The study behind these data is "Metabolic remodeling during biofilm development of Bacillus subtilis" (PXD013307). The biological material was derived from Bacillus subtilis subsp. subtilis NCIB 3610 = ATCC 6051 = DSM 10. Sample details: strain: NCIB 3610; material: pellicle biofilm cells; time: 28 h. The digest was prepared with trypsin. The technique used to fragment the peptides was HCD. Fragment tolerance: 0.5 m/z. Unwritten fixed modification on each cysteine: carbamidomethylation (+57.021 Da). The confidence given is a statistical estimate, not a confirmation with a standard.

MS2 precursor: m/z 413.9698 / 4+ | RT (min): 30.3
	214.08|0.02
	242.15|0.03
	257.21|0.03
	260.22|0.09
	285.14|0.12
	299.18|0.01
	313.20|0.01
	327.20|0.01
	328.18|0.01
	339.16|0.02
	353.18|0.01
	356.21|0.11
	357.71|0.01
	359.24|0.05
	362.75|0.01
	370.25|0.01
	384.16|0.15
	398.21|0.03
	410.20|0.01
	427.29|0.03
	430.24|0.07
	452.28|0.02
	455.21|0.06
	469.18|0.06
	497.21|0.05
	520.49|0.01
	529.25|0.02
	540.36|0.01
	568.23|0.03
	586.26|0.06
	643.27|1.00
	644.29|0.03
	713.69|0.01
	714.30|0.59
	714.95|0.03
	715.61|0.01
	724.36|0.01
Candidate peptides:
1) VTGCPVHFVHISTAK (uncertain)
Measured neutral mass: 1651.850 Da
Fragment assignments: 260.22: y5(2+), 497.21: b5-18, 586.26: a6